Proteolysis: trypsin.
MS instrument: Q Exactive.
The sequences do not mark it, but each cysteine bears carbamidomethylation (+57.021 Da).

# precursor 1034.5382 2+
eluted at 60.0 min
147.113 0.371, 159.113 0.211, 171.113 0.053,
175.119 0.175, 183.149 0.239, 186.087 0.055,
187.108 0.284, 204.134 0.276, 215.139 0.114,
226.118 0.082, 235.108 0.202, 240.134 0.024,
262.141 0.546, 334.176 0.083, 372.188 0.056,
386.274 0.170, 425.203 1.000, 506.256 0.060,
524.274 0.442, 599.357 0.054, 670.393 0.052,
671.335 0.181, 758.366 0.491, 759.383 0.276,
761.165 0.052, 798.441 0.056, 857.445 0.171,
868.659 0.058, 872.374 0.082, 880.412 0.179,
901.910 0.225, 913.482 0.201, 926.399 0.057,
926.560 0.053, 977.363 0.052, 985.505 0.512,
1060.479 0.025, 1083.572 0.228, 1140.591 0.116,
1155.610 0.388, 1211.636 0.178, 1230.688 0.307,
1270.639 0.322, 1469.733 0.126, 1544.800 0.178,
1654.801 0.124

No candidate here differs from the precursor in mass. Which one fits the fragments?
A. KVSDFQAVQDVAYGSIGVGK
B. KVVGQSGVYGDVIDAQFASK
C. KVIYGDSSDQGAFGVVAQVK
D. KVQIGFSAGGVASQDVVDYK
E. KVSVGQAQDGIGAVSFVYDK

KVSVGQAQDGIGAVSFVYDK, labeled E.

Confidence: 99%
Annotation: 147.113 (y1), 159.113 (VS-CO internal), 171.113 (GI internal), 186.087 (GQ internal), 187.108 (VS internal), 235.108 (SF internal), 262.141 (y2), 334.176 (VSF internal), 372.188 (SVGQ internal), 425.203 (y3), 506.256 (y4-H2O), 524.274 (y4), 599.357 (b6), 670.393 (b7), 671.335 (y5), 758.366 (y6), 798.441 (b8), 857.445 (y7), 913.482 (b9), 985.505 (y9), 1083.572 (b11), 1140.591 (b12), 1155.610 (y11), 1211.636 (b13), 1270.639 (y12), 1469.733 (y14), 1544.800 (b16), 1654.801 (y16)